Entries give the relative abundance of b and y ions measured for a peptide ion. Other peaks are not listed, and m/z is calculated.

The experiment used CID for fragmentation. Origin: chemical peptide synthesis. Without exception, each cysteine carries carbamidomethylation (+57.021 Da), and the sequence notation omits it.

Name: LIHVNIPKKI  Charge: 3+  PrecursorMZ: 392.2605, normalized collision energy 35
132.10, 0.01 y1 | 227.18, 0.10 b2 | 232.15, 0.01 b4^2 | 243.18, 0.04 y4^2 | 260.20, 0.04 y2 |
289.18, 0.01 b5^2 | 299.72, 0.01 y5^2 | 356.74, 0.04 y6^2 | 364.23, 0.08 b3 | 394.24, 0.01 b7^2 |
406.27, 0.14 y7^2 | 458.29, 0.01 b8^2 | 463.30, 0.03 b4 | 474.80, 1.00 y8^2 | 485.34, 0.09 y4 |
522.34, 0.06 b9^2 | 531.35, 0.26 y9^2 | 577.35, 0.02 b5 | 598.43, 0.01 y5 | 690.43, 0.02 b6 |
712.47, 0.02 y6 | 787.48, 0.01 b7 | 811.54, 0.01 y7 | 915.58, 0.01 b8

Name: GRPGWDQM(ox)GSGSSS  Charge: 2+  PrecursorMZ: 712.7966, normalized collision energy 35
214.13, 0.11 b2 | 280.11, 0.01 y3 | 311.18, 0.01 b3 | 337.14, 0.02 y4 | 368.20, 0.01 b4 |
399.19, 0.01 b7^2 | 424.17, 0.02 y5 | 472.71, 0.01 b8^2 | 481.19, 0.09 y6 | 501.22, 0.01 b9^2 |
544.73, 0.05 b10^2 | 554.28, 0.21 b5 | 573.24, 0.14 b11^2 | 616.76, 0.70 b12^2 | 628.22, 0.18 y7 |
660.28, 1.00 b13^2 | 669.31, 0.26 b6 | 684.29, 0.02 y13^2 | 756.28, 0.12 y8 | 797.37, 0.12 b7 |
871.31, 0.12 y9 | 944.40, 0.21 b8 | 1001.43, 0.09 b9 | 1057.39, 0.02 y10 | 1088.46, 0.16 b10 |
1114.41, 0.01 y11 | 1145.48, 0.10 b11 | 1211.46, 0.76 y12 | 1232.51, 0.06 b12 | 1319.54, 0.01 b13

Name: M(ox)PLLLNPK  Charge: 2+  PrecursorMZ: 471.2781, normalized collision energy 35
147.11, 0.03 y1 | 236.15, 0.01 y4^2 | 244.17, 0.67 y2 | 245.10, 0.32 b2 | 349.23, 0.03 y6^2 |
358.18, 0.82 b3 | 358.21, 0.82 y3 | 397.76, 0.15 y7^2 | 471.26, 0.01 b4 | 471.29, 0.01 y4 |
584.35, 1.00 b5 | 584.38, 1.00 y5 | 697.46, 0.69 y6 | 698.39, 0.29 b6 | 794.51, 0.25 y7 |
795.44, 0.13 b7

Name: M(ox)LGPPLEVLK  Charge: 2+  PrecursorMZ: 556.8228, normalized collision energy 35
260.20, 0.03 y2 | 261.13, 0.48 b2 | 301.20, 0.01 y5^2 | 318.15, 0.25 b3 | 349.73, 0.01 y6^2 |
359.27, 0.03 y3 | 398.25, 0.02 y7^2 | 415.20, 0.01 b4 | 426.76, 0.02 y8^2 | 488.31, 0.07 y4 |
512.25, 0.01 b5 | 601.39, 0.01 y5 | 625.34, 0.01 b6 | 698.44, 0.04 y6 | 754.38, 0.02 b7 |
795.50, 0.85 y7 | 852.52, 1.00 y8 | 853.45, 0.46 b8 | 965.60, 0.03 y9 | 966.53, 0.08 b9

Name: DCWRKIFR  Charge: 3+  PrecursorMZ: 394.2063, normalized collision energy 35
175.12, 0.09 y1 | 218.14, 0.05 y3^2 | 276.06, 0.11 b2 | 282.19, 0.03 y4^2 | 309.63, 0.03 b4^2 |
322.19, 0.30 y2 | 360.24, 0.20 y5^2 | 373.67, 0.12 b5^2 | 430.22, 0.09 b6^2 | 435.27, 0.24 y3 |
453.28, 1.00 y6^2 | 462.14, 0.02 b3 | 533.29, 0.12 y7^2 | 563.37, 0.06 y4 | 618.25, 0.03 b4 |
746.34, 0.03 b5 | 859.42, 0.01 b6

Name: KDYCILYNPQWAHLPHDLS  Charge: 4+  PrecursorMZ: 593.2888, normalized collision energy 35
204.10, 0.01 b3^2 | 219.13, 0.02 y2 | 236.11, 0.01 y4^2 | 244.13, 0.01 b2 | 273.48, 0.01 y7^3 |
284.12, 0.08 b4^2 | 297.16, 0.01 y8^3 | 334.16, 0.01 y3 | 340.66, 0.04 b5^2 | 341.18, 0.02 y6^2 |
359.18, 0.01 y9^3 | 397.20, 0.12 b6^2 | 401.87, 0.01 y10^3 | 407.19, 0.01 b3 | 409.71, 0.01 y7^2 |
434.22, 0.14 y11^3 | 445.23, 0.02 y8^2 | 471.22, 0.02 y4 | 478.73, 0.10 b7^2 | 526.59, 0.16 y13^3 |
535.75, 0.13 b8^2 | 538.27, 0.03 y9^2 | 564.28, 0.09 y14^3 | 567.22, 0.14 b4 | 568.27, 0.06 y5 |
584.28, 0.12 b9^2 | 601.63, 0.01 b14^3 | 602.30, 0.02 y10^2 | 648.31, 0.01 b10^2 | 650.83, 0.79 y11^2 |
655.32, 0.02 y16^3 | 679.66, 0.01 b16^3 | 680.31, 0.35 b5 | 681.36, 0.14 y6 | 707.85, 0.52 y12^2 |
709.68, 0.04 y17^3 | 718.01, 0.01 b17^3 | 741.35, 0.05 b11^2 | 748.02, 0.03 y18^3 | 755.70, 0.03 b18^3 |
776.87, 0.01 b12^2 | 789.38, 1.00 y13^2 | 793.39, 0.26 b6 | 818.42, 0.01 y7 | 845.92, 0.22 y14^2 |
889.45, 0.01 y8 | 902.46, 0.04 y15^2 | 950.46, 0.01 b15^2 | 956.45, 0.06 b7 | 982.48, 0.01 y16^2 |
1070.50, 0.02 b8 | 1075.53, 0.01 y9 | 1076.51, 0.01 b17^2 | 1121.52, 0.01 y18^2 | 1133.05, 0.01 b18^2 |
1167.55, 0.01 b9 | 1203.59, 0.01 y10 | 1295.61, 0.01 b10 | 1300.64, 0.01 y11

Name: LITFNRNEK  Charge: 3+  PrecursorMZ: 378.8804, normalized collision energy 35
147.11, 0.02 y1 | 227.18, 1.00 b2 | 273.65, 0.01 y4^2 | 276.16, 0.01 y2 | 328.22, 0.04 b3 |
330.67, 0.03 y5^2 | 373.22, 0.58 b6^2 | 390.20, 0.01 y3 | 404.21, 0.19 y6^2 | 430.24, 0.01 b7^2 |
454.73, 0.20 y7^2 | 475.29, 0.01 b4 | 494.76, 0.06 b8^2 | 511.27, 0.65 y8^2 | 546.30, 0.01 y4 |
660.34, 0.01 y5 | 745.44, 0.01 b6 | 807.41, 0.01 y6 | 859.48, 0.01 b7

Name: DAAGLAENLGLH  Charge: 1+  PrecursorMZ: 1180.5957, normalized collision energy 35
428.21, 0.04 b5 | 439.27, 0.12 y4 | 499.25, 0.05 b6 | 553.31, 0.31 y5 | 628.29, 0.06 b7 |
682.35, 0.18 y6 | 742.34, 0.10 b8 | 753.39, 0.25 y7 | 855.42, 0.48 b9 | 866.47, 0.10 y8 |
912.44, 0.36 b10 | 923.49, 0.52 y9 | 994.53, 0.30 y10 | 1025.53, 0.61 b11 | 1065.57, 1.00 y11

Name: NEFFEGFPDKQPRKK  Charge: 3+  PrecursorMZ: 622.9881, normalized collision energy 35
216.16, 0.03 y3^2 | 244.09, 0.06 b2 | 264.68, 0.01 y4^2 | 275.21, 0.01 y2 | 391.16, 0.10 b3 |
392.76, 0.03 y6^2 | 431.31, 0.01 y3 | 450.27, 0.01 y7^2 | 498.80, 0.03 y8^2 | 528.36, 0.02 y4 |
538.23, 0.02 b4 | 572.34, 0.02 y9^2 | 600.85, 0.06 y10^2 | 606.27, 0.02 b10^2 | 656.42, 0.07 y5 |
665.37, 0.09 y11^2 | 667.27, 0.01 b5 | 670.30, 0.01 b11^2 | 718.83, 0.01 b12^2 | 724.29, 0.01 b6 |
738.90, 0.49 y12^2 | 784.52, 0.02 y6 | 796.88, 0.01 b13^2 | 812.44, 1.00 y13^2 | 860.93, 0.07 b14^2 |
871.36, 0.03 b7 | 876.96, 0.03 y14^2 | 899.54, 0.01 y7 | 968.41, 0.01 b8 | 996.59, 0.01 y8 |
1083.44, 0.01 b9 | 1200.68, 0.01 y10 | 1211.54, 0.01 b10 | 1339.60, 0.01 b11

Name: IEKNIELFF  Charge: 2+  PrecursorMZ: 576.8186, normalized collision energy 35
166.09, 0.09 y1 | 243.13, 0.15 b2 | 243.14, 0.15 b4^2 | 313.15, 0.72 y2 | 364.20, 0.01 b6^2 |
371.23, 0.04 b3 | 420.74, 0.09 b7^2 | 426.24, 0.14 y3 | 485.27, 0.15 b4 | 494.28, 1.00 b8^2 |
520.28, 0.04 y8^2 | 555.28, 0.21 y4 | 598.36, 0.25 b5 | 668.37, 0.02 y5 | 727.40, 0.44 b6 |
782.41, 0.04 y6 | 840.48, 0.94 b7 | 910.50, 0.40 y7 | 987.55, 0.56 b8 | 1039.55, 0.05 y8

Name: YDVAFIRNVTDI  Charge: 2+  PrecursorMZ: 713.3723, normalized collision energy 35
247.13, 0.08 y2 | 279.10, 0.07 b2 | 348.18, 0.13 y3 | 359.20, 0.01 y6^2 | 378.17, 0.10 b3 |
433.23, 0.02 b7^2 | 447.24, 0.01 y4 | 449.20, 0.08 b4 | 489.27, 0.01 y8^2 | 490.25, 0.02 b8^2 |
539.79, 0.09 b9^2 | 561.29, 0.06 y5 | 574.33, 0.07 y10^2 | 590.31, 0.18 b10^2 | 596.27, 0.15 b5 |
631.84, 0.01 y11^2 | 647.82, 1.00 b11^2 | 717.39, 0.01 y6 | 830.47, 0.30 y7 | 865.46, 0.17 b7 |
977.54, 0.32 y8 | 979.50, 0.07 b8 | 1048.58, 0.19 y9 | 1078.57, 0.58 b9 | 1147.65, 0.06 y10 |
1179.62, 0.29 b10 | 1262.67, 0.01 y11 | 1294.64, 0.05 b11